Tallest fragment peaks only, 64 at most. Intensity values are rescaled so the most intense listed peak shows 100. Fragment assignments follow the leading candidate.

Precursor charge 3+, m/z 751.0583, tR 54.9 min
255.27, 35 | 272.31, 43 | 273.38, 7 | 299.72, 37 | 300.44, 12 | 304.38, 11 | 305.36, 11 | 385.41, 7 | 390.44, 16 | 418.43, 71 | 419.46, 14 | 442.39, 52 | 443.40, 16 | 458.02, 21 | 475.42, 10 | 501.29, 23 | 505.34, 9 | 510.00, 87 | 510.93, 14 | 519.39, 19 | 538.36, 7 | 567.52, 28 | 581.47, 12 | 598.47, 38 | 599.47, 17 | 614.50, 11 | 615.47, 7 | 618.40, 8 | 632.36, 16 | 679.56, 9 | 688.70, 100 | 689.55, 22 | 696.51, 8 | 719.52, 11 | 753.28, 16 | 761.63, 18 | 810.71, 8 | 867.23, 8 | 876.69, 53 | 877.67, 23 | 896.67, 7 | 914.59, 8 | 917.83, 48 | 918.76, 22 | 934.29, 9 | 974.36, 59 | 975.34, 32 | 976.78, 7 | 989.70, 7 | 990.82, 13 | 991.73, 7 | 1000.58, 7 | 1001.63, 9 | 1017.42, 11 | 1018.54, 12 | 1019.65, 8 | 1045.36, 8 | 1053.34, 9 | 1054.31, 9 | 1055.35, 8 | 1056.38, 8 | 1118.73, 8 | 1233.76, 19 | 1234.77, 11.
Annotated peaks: 272.31 = y2+, 385.41 = y3+, 442.39 = y4+, 598.47 = y5+, 299.72 = y5++, 1018.54 = y8+, 510.00 = y8++, 567.52 = y9++, 688.70 = y11++, 810.71 = y13++, 867.23 = y14++, 917.83 = y15++, 418.43 = b1+, 519.39 = b2+, 761.63 = b4+, 876.69 = b5+, 989.70 = b6+, 1118.73 = b7+, 1233.76 = b8+, 934.29 = b13++, 990.82 = b14++, 255.27 = y2-NH3+, 581.47 = y5-NH3+, 696.51 = y6-NH3+, 914.59 = y7-NH3+, 1000.58 = y8-H2O+, 1001.63 = y8-NH3+, 679.56 = y11-H2O++, 614.50 = b3-H2O+, 896.67 = b12-H2O++, 390.44 = a1+, 419.46 = b1+ 13C, 443.40 = y4+ 13C, 599.47 = y5+ 13C, 877.67 = b5+ 13C, 1019.65 = y8+ 13C, 1234.77 = b8+ 13C
Shortlist: {"[+304.2054]-LTLEDLEDSW[+31.9898]DRGIPR": "probable, 85%"}
Formula: C90[13C]7H155N26[15N]O34
Mass error: +4.3 ppm
Bonds covered: 12 of 15
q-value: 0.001
Protein: Pre-mRNA-processing-splicing factor 8 (Prpf8, G3V6H2)
Location: 1403-1418

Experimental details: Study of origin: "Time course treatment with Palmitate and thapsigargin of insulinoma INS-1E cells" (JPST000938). Sample species: Rattus rattus. Enzyme used for proteolysis: trypsin. The instrument in this experiment was LTQ Orbitrap Velos; ions were fragmented by CID. Fragment masses are of low resolution, good to about 0.5 m/z.